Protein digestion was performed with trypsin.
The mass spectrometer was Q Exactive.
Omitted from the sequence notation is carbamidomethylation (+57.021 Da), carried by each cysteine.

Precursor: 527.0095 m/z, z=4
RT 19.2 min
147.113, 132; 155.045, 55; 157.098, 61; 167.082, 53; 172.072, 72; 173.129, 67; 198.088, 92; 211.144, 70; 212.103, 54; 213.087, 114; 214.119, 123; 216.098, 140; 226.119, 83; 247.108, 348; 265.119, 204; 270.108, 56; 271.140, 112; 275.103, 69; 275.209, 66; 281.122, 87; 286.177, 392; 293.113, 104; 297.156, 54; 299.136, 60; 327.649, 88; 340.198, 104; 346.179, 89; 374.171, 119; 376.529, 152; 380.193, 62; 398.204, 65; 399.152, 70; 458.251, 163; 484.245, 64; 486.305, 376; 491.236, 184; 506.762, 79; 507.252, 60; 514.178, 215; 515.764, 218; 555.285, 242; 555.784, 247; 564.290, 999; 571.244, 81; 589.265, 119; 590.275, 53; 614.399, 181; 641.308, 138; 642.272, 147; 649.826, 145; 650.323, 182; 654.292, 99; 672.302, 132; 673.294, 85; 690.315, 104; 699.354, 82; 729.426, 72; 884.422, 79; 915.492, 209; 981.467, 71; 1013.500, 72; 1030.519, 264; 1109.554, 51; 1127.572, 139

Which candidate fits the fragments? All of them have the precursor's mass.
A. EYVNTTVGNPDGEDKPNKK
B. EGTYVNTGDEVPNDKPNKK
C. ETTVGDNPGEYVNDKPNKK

A = EYVNTTVGNPDGEDKPNKK. Matched b and y ions per candidate: 15 for A, 5 for B and 5 for C.

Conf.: 0.99
Matched peaks:
y(10)^2+	564.29
y(4)	486.31
y(9)	1030.52
y(10)-18^2+ isotope	555.78
y(10)-18^2+	555.29
y(9)^2+	515.76
int(PDGED)	514.18
y(8)	915.49
a(2)	265.12
y(12)^2+ isotope	650.32
y(5)	614.40
y(8)^2+	458.25
y(10)^3+	376.53
int(PDGEDK)	642.27
y(12)^2+	649.83
int(NT)	216.10
y(10)	1127.57
y(12)-17^2+	641.31
y(1)	147.11
int(VN)	214.12
b(5)-18	589.27
b(3)-18	374.17
int(PD)	213.09
int(VGN)	271.14
b(2)	293.11
int(KPN)	340.20
b(6)-18	690.32
int(NT-18)	198.09
y(13)^2+	699.35
y(9)-18^2+	506.76
y(6)	729.43
int(GN)	172.07
y(9)-17	1013.50
int(PDGE)	399.15
b(2)-18	275.10
y(2)	275.21
int(VG)	157.10
y(9)-17^2+	507.25
int(PDG)	270.11
int(NP)	212.10
y(10)-18	1109.55